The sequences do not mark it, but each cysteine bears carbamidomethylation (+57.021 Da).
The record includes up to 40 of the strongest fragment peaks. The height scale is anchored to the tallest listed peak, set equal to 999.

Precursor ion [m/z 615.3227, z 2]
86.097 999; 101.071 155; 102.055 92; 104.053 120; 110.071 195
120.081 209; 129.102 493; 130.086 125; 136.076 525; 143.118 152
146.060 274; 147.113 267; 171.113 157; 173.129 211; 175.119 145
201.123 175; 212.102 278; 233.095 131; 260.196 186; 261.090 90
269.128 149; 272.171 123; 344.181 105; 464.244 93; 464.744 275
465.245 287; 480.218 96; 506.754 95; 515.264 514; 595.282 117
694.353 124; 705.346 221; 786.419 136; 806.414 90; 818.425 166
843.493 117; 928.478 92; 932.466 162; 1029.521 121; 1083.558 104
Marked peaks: 147.113 y1+ +K | 260.196 y2+ +L | 705.346 y6+ | 818.425 y7+ +I | 932.466 y8+ +N | 1029.521 y9+ +P | 515.264 y9++ | 201.123 b2+ +LS | 129.102 y1-H2O+ | 130.086 y1-NH3+ | 506.754 y9-NH3++ | 173.129 a2+ | 86.097 immonium L/I
Best hit: LSPNIDTNDLK
Confidence: very high
PTMs: none | Calculated mass: 1228.6299 Da | Precursor error: +0.7 ppm | Bonds covered: 6 of 10 | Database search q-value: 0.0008 | Observed mass: 1228.631 Da | Order taken from the database: L1-S2, D6-D9

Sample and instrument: Protein digestion was performed with trypsin.